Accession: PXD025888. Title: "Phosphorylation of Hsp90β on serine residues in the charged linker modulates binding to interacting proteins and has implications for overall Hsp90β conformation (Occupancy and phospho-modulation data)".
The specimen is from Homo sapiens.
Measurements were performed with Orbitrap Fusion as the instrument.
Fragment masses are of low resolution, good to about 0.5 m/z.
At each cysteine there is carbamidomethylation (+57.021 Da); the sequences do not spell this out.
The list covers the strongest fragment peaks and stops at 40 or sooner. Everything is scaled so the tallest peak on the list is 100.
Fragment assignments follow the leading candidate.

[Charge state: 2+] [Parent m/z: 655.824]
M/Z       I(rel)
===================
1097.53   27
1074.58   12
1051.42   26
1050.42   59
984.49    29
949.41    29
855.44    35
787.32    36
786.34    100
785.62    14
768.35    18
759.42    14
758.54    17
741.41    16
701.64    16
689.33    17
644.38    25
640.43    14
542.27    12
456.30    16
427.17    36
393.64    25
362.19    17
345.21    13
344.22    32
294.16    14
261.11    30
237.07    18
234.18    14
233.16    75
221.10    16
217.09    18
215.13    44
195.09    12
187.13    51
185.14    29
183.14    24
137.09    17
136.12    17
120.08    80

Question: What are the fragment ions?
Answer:
185.14 → y1
427.17 → y3
542.27 → y4
689.33 → y5
786.34 → y6
393.64 → y6 2+
949.41 → y7
1050.42 → y8
261.11 → b2
362.19 → b3
768.35 → y6-H2O
344.22 → b3-H2O
233.16 → a2
741.41 → a6
984.49 → a8
136.12 → imm(Y)
787.32 → y6 isotope
1051.42 → y8 isotope

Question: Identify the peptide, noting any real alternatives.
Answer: FITYPFDQNR(+10.01)
Estimated probability: 99%
Next best: none

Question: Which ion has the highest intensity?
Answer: The signal at m/z 786.34 is annotated y6: the last 6 residues (PFDQNR), charge 1+.

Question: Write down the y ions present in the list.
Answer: y1, y3, y4, y5, y6, y7 and y8.